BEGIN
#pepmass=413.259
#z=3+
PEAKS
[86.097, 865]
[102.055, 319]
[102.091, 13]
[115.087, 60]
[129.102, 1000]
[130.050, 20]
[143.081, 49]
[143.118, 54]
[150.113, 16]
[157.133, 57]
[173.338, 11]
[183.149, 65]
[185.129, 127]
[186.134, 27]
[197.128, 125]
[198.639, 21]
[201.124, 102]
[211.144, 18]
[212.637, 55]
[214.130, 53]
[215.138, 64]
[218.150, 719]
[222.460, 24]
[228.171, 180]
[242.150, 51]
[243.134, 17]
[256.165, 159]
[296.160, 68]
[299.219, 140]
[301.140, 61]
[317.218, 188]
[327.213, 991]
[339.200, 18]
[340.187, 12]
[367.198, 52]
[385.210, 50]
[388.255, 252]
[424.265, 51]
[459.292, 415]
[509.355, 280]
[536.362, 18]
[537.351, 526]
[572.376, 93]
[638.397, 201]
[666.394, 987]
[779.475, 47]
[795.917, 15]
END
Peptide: [+57.0215]-RLPIEIAAVKA - 0.90
Mods: carbamidomethylation on the N-terminus
Chemical formula: C56H100N16O15
Calculated monoisotopic mass: 1236.7554 Da
Backbone bonds with an ion: 9 of 10
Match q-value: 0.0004
Order not shown by the fragments: K10-A11
Peak labels:
mz,ion
327.213,b2
666.394,b5
86.097,imm L/I
218.150,y2
537.351,b4
459.292,y5
102.055,imm E
509.355,a4
388.255,y4
638.397,a5
317.218,y3
228.171,internal-VK
256.165,internal-IAA
299.219,a2
185.129,internal-IA
201.124,y2-NH3
572.376,y6
183.149,internal-LP-CO
215.138,internal-IE-CO
115.087,internal-AA-CO
157.133,internal-IA-CO
212.637,b3^2+
214.130,b1
424.265,b3
242.150,internal-AAV
385.210,internal-EIAA
143.081,internal-AA
779.475,b6
186.134,a1
211.144,internal-LP
243.134,internal-IE
340.187,internal-PIE

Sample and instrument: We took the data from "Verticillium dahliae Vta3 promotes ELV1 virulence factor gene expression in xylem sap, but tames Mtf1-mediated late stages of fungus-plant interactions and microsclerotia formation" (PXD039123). Species: Verticillium dahliae JR2. Experimental condition: strain: JR2; material: mycelium; medium: potato dextrose medium; time: 5 days growth; extract: GFP-Trap pull-down eluate. The proteins were cleaved with trypsin. Instrument: Q Exactive HF. These are deconvoluted peaks, so an ion of higher charge, the precursor included, can appear at its 1+ m/z.